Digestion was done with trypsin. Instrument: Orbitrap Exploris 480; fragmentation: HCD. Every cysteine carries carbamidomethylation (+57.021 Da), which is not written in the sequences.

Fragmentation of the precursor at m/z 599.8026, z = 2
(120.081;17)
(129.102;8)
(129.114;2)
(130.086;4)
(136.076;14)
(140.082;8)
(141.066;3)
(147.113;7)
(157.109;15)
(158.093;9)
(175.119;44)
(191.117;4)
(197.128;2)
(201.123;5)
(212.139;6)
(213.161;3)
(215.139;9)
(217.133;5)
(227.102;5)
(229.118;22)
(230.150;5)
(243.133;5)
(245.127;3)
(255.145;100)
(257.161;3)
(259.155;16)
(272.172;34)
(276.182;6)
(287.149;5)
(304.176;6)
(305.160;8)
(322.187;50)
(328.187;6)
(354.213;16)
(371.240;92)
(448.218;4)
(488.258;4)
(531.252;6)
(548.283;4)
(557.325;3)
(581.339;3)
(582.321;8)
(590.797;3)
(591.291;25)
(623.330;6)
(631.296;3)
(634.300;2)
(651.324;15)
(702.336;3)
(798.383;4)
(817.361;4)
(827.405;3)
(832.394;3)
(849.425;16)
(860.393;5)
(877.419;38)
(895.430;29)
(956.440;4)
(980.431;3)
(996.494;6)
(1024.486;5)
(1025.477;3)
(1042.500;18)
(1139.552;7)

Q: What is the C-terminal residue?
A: R = arginine.

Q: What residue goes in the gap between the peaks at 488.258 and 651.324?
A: Peak-to-peak difference 163.066; matches tyrosine (Y), residue mass 163.063.

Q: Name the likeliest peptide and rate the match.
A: RFPSYPEFR [confident]

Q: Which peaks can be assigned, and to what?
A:
120.081,immonium F
129.114,a(1)
136.076,immonium Y
157.109,y(1)-H2O
158.093,y(1)-NH3
175.119,y(1)
217.133,internal FP-CO
227.102,internal PE
245.127,internal FP
276.182,a(2)
287.149,b(2)-NH3
304.176,b(2)
305.160,y(2)-NH3
322.187,y(2)
448.218,y(7)++
488.258,b(4)
531.252,y(4)-NH3
548.283,y(4)
590.797,parent-H2O++
591.291,parent-NH3++
623.330,a(5)
634.300,b(5)-NH3
651.324,b(5)
798.383,y(6)
849.425,a(7)
860.393,b(7)-NH3
877.419,b(7)
895.430,y(7)
996.494,a(8)
1024.486,b(8)
1025.477,y(8)-NH3
1042.500,y(8)
Likely also present: AFYDAGGMNPR, charge 2, m/z 599.77; its peaks: y(2) 272.172, y(6) 631.296, y(7) 702.336, y(8) 817.361, y(9) 980.431